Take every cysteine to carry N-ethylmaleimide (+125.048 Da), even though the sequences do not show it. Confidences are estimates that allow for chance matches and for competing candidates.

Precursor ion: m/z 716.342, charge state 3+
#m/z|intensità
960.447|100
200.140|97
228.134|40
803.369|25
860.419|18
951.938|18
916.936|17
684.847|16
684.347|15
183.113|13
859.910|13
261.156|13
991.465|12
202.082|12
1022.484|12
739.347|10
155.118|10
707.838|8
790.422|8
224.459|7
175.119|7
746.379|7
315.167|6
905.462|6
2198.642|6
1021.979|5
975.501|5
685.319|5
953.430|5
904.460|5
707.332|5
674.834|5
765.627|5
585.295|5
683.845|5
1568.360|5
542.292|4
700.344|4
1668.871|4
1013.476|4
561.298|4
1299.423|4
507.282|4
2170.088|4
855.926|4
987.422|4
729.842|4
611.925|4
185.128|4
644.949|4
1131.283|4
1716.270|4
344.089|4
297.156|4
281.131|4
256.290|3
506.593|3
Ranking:
  NISNIEENNKMNANNSVNK (prob. 99%)
Modifications: none
Formula: C85H143N29O34S
Monoisotopic mass: 2146.0073 Da
Explained intensity: 62%
Bonds covered: 9 of 18
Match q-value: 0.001
Taxon: Drosophila melanogaster
Measured neutral mass: 2146.004 Da
Residues the ladder does not order: N1-I2, E6-K10, A13-N14, N15-V17, N18-K19
Fragment ions: a2 200.14, int SN 202.08, b2 228.13, y2 261.16, b3-H2O 297.16, b3 315.17, b5 542.29, y5 561.30, y13-H2O^2 729.84, y7 746.38, y14^2 803.37, y15^2 859.91, y8 860.42, y16^2 916.94, y17-NH3^2 951.94, y17^2 960.45, y9 991.47

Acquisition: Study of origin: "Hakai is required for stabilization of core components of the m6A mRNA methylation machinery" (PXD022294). The sample was prepared from Drosophila melanogaster. Sample details: strain: S2R+; material: cells; genotype: control knockdown (lacZ dsRNA). Proteins were subjected to digestion with trypsin. The peptide ions were fragmented by HCD; the mass spectrometer was Q Exactive Plus.